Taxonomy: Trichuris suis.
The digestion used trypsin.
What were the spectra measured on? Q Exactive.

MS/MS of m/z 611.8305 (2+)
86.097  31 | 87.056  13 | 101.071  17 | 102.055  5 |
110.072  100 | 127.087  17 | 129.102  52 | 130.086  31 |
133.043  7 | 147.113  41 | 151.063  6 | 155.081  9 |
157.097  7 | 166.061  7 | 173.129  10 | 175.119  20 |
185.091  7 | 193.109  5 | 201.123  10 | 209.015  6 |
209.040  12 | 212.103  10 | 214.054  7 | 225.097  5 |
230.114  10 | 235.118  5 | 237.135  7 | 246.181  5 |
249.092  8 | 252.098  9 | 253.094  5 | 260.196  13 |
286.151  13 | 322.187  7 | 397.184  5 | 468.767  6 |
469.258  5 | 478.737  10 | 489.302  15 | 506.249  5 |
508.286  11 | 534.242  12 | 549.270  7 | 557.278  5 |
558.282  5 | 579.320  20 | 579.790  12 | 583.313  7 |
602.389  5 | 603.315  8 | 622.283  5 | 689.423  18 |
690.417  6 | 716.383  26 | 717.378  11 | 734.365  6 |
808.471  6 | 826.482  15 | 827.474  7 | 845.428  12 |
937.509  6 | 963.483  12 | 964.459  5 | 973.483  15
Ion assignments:
| m/z | ion |
|---|---|
| 110.072 | H immonium |
| 129.102 | y1-H2O |
| 147.113 | y1 |
| 86.097 | L/I immonium |
| 130.086 | y1-NH3 |
| 689.423 | y6 |
| 101.071 | Q immonium |
| 127.087 | a2 |
| 826.482 | y7 |
| 489.302 | y4 |
| 260.196 | y2 |
| 87.056 | N immonium |
| 534.242 | b5 |
| 963.483 | b9 |
| 230.114 | internal TQ |
| 173.129 | internal SI-CO |
| 212.103 | internal PN |
| 201.123 | internal SI |
| 155.081 | b2 |
| 252.098 | b3-NH3 |
| 603.315 | p-NH3++ |
| 583.313 | y10++ |
| 734.365 | b7 |
| 937.509 | y8-NH3 |
| 808.471 | y7-H2O |
| 468.767 | y8-H2O++ |
| 602.389 | y5 |
| 397.184 | b4 |
| 506.249 | a5 |
| 469.258 | y8-NH3++ |
| 225.097 | internal HS |
Potential peptides:
  GPNQHSITQIK: confident, 99%
Modified residues: none; Calculated monoisotopic mass: 1221.6466 Da; Error: -0.1 ppm; Backbone bonds with an ion: 8 of 10; Protein: T-complex protein 1, zeta subunit (M513_00736, A0A085N6P5); Neutral mass: 1221.646 Da; Residues the ladder does not order: N3-Q4, T8-Q9